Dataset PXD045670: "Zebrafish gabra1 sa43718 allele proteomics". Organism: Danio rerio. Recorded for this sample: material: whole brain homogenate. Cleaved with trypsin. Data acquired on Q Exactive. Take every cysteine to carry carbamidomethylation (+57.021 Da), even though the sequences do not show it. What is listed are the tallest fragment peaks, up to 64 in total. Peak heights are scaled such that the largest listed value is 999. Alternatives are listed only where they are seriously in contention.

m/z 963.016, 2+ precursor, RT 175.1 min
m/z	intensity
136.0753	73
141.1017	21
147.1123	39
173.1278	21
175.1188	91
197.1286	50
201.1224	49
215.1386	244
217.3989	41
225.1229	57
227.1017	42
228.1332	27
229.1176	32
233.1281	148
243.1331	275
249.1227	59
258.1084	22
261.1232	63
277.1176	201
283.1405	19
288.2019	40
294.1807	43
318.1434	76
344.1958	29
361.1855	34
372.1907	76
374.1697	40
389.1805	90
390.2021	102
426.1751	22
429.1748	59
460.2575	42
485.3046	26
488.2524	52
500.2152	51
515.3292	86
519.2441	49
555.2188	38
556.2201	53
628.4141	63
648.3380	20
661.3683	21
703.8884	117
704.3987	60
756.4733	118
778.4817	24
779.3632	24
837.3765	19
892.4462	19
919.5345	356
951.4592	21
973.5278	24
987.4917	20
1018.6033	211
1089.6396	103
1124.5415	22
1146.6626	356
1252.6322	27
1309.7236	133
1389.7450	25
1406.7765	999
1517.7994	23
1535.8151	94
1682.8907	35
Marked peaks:
175.1188,y1
288.2019,y2
515.3292,y4
628.4141,y5
756.4733,y6
919.5345,y7
1018.6033,y8
1089.6396,y9
1146.6626,y10
1309.7236,y11
1406.7765,y12
703.8884,y12^2+
1535.8151,y13
1682.8907,y14
243.1331,b2
390.2021,b3
519.2441,b4
779.3632,b6
1389.7450,y12-NH3
1517.7994,y13-H2O
225.1229,b2-H2O
372.1907,b3-H2O
215.1386,a2
227.1017,internal-EP
228.1332,internal-IN
233.1281,internal-PY-CO
249.1227,internal-FE-CO
261.1232,internal-PY
277.1176,internal-FE
318.1434,internal-PYG
374.1697,internal-FEP
389.1805,internal-PYGA
488.2524,internal-PYGAV
136.0753,immonium Y
Proposed peptide: ELFEPYGAVYQINILR, almost certain
Molecular formula: C91H137N21O25
Bond coverage: 13 of 15
Protein's organism: Danio rerio
Order not fixed by the main ion series: E1-L2, N13-I14